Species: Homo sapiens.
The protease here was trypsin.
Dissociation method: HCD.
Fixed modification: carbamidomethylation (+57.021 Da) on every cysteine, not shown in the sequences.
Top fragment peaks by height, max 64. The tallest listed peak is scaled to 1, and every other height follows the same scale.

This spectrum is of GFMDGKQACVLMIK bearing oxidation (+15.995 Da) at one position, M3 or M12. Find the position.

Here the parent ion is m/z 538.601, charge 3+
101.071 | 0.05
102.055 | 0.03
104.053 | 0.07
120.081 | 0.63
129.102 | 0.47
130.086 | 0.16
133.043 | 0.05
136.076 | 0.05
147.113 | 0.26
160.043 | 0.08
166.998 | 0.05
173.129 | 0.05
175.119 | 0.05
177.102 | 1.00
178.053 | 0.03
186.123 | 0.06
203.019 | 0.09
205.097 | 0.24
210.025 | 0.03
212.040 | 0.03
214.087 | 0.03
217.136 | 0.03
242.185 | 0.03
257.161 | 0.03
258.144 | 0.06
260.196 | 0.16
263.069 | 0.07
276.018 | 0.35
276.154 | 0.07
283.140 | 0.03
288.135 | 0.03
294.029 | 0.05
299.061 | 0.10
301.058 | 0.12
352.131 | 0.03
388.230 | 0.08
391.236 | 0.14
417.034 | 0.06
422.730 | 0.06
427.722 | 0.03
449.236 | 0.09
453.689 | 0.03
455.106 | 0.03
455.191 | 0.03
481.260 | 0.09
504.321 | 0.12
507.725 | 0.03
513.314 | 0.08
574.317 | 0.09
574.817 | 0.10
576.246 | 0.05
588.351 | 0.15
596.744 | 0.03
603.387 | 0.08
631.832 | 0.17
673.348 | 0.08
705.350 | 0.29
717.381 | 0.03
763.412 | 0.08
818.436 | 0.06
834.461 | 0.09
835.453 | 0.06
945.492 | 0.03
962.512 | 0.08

M3 is the site: GFM[Oxidation]DGKQACVLMIK. The modification must be on M3, not on M12, to fit y3 at 391.236, y4 at 504.321 and y11 2+ at 631.832.

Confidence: 99%
Fragment matches: {"y1": 147.11, "y2": 260.20, "y3": 391.24, "y4": 504.32, "y5": 603.39, "y6": 763.41, "y7": 834.46, "y8": 962.51, "y10 2+": 574.32, "y11 2+": 631.83, "y12 2+": 705.35, "b2": 205.10, "b3": 352.13, "y1-H2O": 129.10, "y1-NH3": 130.09, "y2-H2O": 242.19, "y8-NH3": 945.49, "y12-CH4SO 2+": 673.35, "b3-CH4SO": 288.14, "a2": 177.10, "internal-GK": 186.12, "internal-KQ": 257.16, "internal-M[Oxidation]D": 263.07, "imm(Q)": 101.07, "imm(M)": 104.05, "imm(F)": 120.08, "imm(C(cam))": 133.04, "y10 2+ iso1": 574.82}